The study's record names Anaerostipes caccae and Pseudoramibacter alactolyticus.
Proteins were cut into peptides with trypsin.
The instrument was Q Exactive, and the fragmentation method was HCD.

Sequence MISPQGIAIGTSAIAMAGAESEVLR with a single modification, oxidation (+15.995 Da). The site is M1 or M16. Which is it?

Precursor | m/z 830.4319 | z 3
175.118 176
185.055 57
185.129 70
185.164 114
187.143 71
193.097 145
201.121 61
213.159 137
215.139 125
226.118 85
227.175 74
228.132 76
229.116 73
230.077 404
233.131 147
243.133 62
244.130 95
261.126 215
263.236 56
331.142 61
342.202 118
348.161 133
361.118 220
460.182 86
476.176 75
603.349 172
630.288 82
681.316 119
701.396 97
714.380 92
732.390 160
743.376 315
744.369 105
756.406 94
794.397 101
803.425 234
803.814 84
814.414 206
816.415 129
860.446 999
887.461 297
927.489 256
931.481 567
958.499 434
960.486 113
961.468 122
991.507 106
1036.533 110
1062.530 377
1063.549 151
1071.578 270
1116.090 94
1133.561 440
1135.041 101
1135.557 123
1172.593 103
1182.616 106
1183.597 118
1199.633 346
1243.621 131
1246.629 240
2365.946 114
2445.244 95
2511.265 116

Judged by b_7 at 743.376, y_10 at 1062.530 and y_11 at 1133.561, the fit is to M1 and not to M16. With the modification at M1, the peptide reads M(ox)ISPQGIAIGTSAIAMAGAESEVLR.

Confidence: 99%
Fragment ions: 175.12 -> y_1, 185.13 -> internal IA, 185.16 -> internal VL-CO, 201.12 -> internal IS, 213.16 -> internal VL, 226.12 -> internal PQ, 229.12 -> internal EV, 233.13 -> a_2, 261.13 -> b_2, 331.14 -> internal AMAG, 342.20 -> internal EVL, 348.16 -> b_3, 603.35 -> y_5, 630.29 -> b_6, 714.38 -> y_6-H2O, 732.39 -> y_6, 743.38 -> b_7, 744.37 -> y_15-H2O++, 803.43 -> y_7, 814.41 -> b_8, 860.45 -> y_8, 927.49 -> b_9, 931.48 -> y_9, 1062.53 -> y_10, 1071.58 -> y_22++, 1133.56 -> y_11, 1172.59 -> b_12, 1243.62 -> b_13, 1246.63 -> y_12
Another precursor seems to contribute: DNMVQIAADAAEAAIR/2 at m/z 829.91, with 230.08 -> b_2, 361.12 -> b_3, 701.40 -> y_7, 816.42 -> y_8, 887.46 -> y_9, 958.50 -> y_10, 1199.63 -> y_12